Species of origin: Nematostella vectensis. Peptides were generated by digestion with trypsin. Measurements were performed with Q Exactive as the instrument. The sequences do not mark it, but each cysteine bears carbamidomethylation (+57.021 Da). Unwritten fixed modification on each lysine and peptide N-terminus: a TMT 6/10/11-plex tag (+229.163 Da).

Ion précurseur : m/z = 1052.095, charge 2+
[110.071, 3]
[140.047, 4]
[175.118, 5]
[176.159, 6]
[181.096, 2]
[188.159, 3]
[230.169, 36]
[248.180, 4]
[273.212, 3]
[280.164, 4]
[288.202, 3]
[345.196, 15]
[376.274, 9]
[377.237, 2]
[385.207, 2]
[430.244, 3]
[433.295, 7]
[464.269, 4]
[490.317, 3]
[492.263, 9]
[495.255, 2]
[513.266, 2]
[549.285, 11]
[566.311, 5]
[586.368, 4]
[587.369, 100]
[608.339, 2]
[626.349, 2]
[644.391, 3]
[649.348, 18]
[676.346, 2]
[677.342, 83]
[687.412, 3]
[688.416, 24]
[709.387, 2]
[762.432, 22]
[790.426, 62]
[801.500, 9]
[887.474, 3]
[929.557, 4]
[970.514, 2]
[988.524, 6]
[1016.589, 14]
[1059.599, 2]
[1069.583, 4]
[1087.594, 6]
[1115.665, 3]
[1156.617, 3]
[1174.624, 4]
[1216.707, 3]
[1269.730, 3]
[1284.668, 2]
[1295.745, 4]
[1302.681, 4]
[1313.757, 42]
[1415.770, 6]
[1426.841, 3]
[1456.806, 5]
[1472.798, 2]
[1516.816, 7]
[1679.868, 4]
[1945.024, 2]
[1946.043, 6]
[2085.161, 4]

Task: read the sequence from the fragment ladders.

For precursor m/z 1052.095 and charge 2+: neutral mass 2102.175 Da.

y series, reading in from the C-terminus, initial value water plus a proton (19.018):
y1 376.274: +357.256 = K(+229.16)
y2 433.295: +57.021 = G
y3 490.317: +57.022 = G
y4 587.369: +97.052 = P
y5 688.416: +101.047 = T
y6 801.500: +113.084 = L/I
y7 929.557: +128.057 = Q
y8 1016.589: +87.032 = S
y9 1115.665: +99.076 = V
y10 1216.707: +101.042 = T
y11 1313.757: +97.050 = P
y12 1426.841: +113.084 = L/I
From the end of the y ladder to the whole peptide (MH+): 676.34 = a gap of unknown composition

b series, read from the N-terminus, starting from a proton (1.007):
b1 345.196: +344.189 = D with the terminal +229.16
b2 492.263: +147.067 = F
b3 549.285: +57.022 = G
b4 677.342: +128.057 = Q
b5 790.426: +113.084 = L/I
b6 887.474: +97.048 = P
b7 988.524: +101.050 = T
b8 1087.594: +99.070 = V
b9 1174.624: +87.030 = S
b10 1302.681: +128.057 = Q
b11 1415.770: +113.089 = L/I
b12 1516.816: +101.046 = T

The matched peptide is DFGQIPTVSQLTPGGK, calculated mass 2102.178 Da. The steps do not tell L from I, so the letters chosen there are not shown by the ladders.

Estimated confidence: confident
Peaks accounted for: 230.169 -> whole tag; 345.196 -> b1; 376.274 -> y1; 385.207 -> internal PTVS; 433.295 -> y2; 464.269 -> a2; 490.317 -> y3; 492.263 -> b2; 513.266 -> internal PTVSQ; 549.285 -> b3; 587.369 -> y4; 626.349 -> internal PTVSQL; 649.348 -> a4; 677.342 -> b4; 688.416 -> y5; 762.432 -> a5; 790.426 -> b5; 801.500 -> y6; 887.474 -> b6; 929.557 -> y7; 970.514 -> b7-H2O; 988.524 -> b7; 1016.589 -> y8; 1059.599 -> a8; 1069.583 -> b8-H2O; 1087.594 -> b8; 1115.665 -> y9; 1156.617 -> b9-H2O; 1174.624 -> b9; 1216.707 -> y10; 1284.668 -> b10-H2O; 1295.745 -> y11-H2O; 1302.681 -> b10; 1313.757 -> y11; 1415.770 -> b11; 1426.841 -> y12; 1516.816 -> b12